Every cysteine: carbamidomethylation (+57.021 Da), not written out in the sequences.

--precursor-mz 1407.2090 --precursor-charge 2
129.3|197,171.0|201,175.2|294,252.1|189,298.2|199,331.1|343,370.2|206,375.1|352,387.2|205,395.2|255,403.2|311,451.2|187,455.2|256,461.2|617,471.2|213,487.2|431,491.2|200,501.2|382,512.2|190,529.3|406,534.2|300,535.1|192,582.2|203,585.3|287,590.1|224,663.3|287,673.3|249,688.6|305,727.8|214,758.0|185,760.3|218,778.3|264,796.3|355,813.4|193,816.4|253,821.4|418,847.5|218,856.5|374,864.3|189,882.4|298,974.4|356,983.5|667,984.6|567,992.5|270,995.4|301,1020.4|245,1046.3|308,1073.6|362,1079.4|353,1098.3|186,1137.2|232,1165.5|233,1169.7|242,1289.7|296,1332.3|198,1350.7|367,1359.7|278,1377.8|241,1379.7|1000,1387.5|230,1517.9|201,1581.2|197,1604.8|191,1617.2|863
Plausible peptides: {"SGANMIELGVPYSDPLADGPVIQAAATR": "90%"}
PTMs: none | Precursor error: -1.1 ppm | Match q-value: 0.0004 | Source protein: Tryptophan synthase alpha chain (trpA, Q10W95) | Location: 44-71 | Organism: Trichodesmium erythraeum
Peak annotations:
1379.7,y14
983.5,y10
461.2,b5
856.5,b9-NH3
175.2,y1
816.4,b8
1169.7,y12
471.2,y5-H2O

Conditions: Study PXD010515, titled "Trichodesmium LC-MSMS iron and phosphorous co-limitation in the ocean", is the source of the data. The biological material was derived from Trichodesmium erythraeum IMS101. Sample conditions: strain: IMS101. Proteolytic enzyme: trypsin. The mass spectrometer was Orbitrap Fusion. Fragments were measured at unit resolution, so match them within 0.5 m/z.